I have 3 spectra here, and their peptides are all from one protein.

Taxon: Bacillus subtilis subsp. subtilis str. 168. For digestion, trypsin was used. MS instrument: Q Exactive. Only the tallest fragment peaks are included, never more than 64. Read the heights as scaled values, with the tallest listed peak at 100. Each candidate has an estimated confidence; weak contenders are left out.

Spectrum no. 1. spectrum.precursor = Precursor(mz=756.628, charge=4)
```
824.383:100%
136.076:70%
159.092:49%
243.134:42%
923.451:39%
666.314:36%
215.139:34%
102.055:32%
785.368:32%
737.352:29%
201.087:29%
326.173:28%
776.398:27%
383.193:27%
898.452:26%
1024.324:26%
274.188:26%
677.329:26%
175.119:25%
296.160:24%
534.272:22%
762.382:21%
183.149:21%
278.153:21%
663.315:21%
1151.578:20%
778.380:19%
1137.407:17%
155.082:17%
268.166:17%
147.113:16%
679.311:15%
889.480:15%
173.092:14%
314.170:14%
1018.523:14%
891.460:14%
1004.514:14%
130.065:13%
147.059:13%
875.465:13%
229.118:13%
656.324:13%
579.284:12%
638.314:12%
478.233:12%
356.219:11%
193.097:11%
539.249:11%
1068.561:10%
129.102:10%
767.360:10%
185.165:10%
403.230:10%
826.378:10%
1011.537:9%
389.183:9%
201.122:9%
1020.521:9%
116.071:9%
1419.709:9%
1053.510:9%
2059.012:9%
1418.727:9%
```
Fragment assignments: 102.06 -> a(1), 129.10 -> y(1)-H2O, 136.08 -> imm Y, 147.11 -> y(1), 155.08 -> int GP, 159.09 -> imm W, 173.09 -> a(2), 201.09 -> b(2), 201.12 -> int VE-CO, 215.14 -> int EL-CO, 229.12 -> int VE, 243.13 -> int EL, 268.17 -> int GPI, 278.15 -> y(2), 296.16 -> b(3)-H2O, 314.17 -> b(3), 326.17 -> int PID, 356.22 -> int ELI, 383.19 -> int GPID, 389.18 -> y(3)-H2O, 478.23 -> y(4), 539.25 -> b(6)-H2O, 579.28 -> y(5), 638.31 -> b(7)-H2O, 656.32 -> b(7), 666.31 -> y(6), 737.35 -> y(7), 767.36 -> b(8)-H2O, 785.37 -> b(8), 824.38 -> y(8), 898.45 -> b(9), 923.45 -> y(9), 1011.54 -> b(10), 1018.52 -> y(10)-H2O, 1068.56 -> b(11), 1418.73 -> y(14), 1419.71 -> b(14)
Top hit: EAIADGVELIGYTSWGPIDLVSASTAEMK 99%

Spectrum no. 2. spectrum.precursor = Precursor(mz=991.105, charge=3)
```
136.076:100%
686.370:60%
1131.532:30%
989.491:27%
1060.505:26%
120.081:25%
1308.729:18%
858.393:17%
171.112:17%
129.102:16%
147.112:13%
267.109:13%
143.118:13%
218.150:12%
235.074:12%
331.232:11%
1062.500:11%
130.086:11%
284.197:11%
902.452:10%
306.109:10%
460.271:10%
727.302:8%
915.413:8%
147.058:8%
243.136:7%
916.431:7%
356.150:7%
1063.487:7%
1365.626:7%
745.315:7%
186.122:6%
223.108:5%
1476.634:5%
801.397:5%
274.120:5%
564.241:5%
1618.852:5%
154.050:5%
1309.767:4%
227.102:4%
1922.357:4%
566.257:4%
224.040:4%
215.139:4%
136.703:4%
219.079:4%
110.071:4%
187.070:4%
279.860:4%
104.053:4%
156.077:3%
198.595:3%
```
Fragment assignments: 104.05 -> imm M, 110.07 -> imm H, 120.08 -> imm F, 129.10 -> y(1)-H2O, 130.09 -> y(1)-NH3, 136.08 -> imm Y, 143.12 -> int IG-CO, 147.11 -> y(1), 171.11 -> int IG, 218.15 -> y(2), 219.08 -> int MS, 227.10 -> int PE, 235.07 -> int SM(+15.99), 267.11 -> b(2), 306.11 -> int SM(+15.99)A, 331.23 -> y(3), 460.27 -> y(4), 564.24 -> b(5)-H2O, 566.26 -> b(10)-H2O++, 686.37 -> y(6), 727.30 -> b(6)-H2O, 745.32 -> b(6), 801.40 -> y(7), 858.39 -> b(7), 902.45 -> y(8), 915.41 -> b(8), 989.49 -> y(9), 1060.51 -> y(10), 1062.50 -> b(9), 1131.53 -> y(11), 1365.63 -> y(13)
Top hit: EHTVDYIGFSYYMSM(+15.99)AASTDPEELAK 85%; else EHTVDYIGFSYYM(+15.99)SMAASTDPEELAK 15%

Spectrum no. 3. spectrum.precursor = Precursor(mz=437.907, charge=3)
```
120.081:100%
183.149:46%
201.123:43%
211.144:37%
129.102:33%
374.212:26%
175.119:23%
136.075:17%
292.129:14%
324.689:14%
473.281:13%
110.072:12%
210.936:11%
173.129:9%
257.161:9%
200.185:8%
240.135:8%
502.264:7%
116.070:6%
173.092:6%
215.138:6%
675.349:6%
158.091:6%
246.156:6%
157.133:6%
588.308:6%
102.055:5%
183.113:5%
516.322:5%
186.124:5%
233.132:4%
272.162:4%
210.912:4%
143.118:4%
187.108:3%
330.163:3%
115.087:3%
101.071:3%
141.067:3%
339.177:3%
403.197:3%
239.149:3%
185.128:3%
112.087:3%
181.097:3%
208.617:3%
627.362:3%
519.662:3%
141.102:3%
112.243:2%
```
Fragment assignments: 101.07 -> imm Q, 112.09 -> imm R-NH3, 120.08 -> imm F, 158.09 -> y(1)-NH3, 175.12 -> y(1), 246.16 -> y(2), 374.21 -> y(3), 403.20 -> y(7)-NH3++, 473.28 -> y(4), 588.31 -> y(5), 675.35 -> y(6)
Top hit: KTLFFSDVQAR 99%

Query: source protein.
Aryl-phospho-beta-D-glucosidase BglH (bglH, P40740).

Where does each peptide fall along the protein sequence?
KTLFFSDVQAR (256-266), EHTVDYIGFSYYMSMAASTDPEELAK (296-321), EAIADGVELIGYTSWGPIDLVSASTAEMK (401-429).

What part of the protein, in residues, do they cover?
Residues covered: 66; residues in the protein: 469; coverage: 14%.